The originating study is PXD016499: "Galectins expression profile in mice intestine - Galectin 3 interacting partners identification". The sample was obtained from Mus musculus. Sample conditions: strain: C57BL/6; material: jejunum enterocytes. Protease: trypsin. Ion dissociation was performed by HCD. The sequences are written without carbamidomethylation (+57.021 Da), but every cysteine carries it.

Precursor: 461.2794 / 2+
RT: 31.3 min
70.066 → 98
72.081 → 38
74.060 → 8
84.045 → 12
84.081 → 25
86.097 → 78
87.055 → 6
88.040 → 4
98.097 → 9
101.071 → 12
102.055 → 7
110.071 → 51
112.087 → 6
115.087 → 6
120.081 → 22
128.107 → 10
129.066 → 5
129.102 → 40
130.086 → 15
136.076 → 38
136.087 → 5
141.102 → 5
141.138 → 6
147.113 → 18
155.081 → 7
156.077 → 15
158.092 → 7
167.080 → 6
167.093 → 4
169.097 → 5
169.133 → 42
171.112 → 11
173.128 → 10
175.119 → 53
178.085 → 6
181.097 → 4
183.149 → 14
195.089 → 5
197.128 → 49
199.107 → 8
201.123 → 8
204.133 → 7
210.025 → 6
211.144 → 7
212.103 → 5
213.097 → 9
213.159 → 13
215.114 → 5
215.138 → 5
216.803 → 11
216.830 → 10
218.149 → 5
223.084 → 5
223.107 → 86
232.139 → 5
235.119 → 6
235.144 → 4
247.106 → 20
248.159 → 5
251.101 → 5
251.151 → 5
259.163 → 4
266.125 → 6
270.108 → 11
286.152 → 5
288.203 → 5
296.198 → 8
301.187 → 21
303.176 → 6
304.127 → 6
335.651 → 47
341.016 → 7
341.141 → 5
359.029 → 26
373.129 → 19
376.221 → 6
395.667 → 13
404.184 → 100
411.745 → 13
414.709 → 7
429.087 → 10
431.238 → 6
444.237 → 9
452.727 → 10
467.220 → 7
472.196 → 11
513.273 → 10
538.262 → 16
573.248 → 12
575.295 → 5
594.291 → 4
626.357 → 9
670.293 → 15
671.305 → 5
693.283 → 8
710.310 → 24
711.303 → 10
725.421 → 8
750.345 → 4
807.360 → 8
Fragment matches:
86.097 → immonium L/I
110.071 → immonium H
197.128 → b2+
169.133 → a2+
129.102 → y1-H2O+
72.081 → immonium V
84.081 → immonium K-NH3
147.113 → y1+
130.086 → y1-NH3+
101.071 → immonium Q
84.045 → immonium Q-NH3
513.273 → y4+
98.097 → a1+
626.357 → y5+
296.198 → b3+
74.060 → immonium T
725.421 → y6+
376.221 → y3+
248.159 → y2+
Possible sequences:
1. [Delta:H(2)C(2)]-VAVIHQTK	35%
Neutral mass: 920.544 Da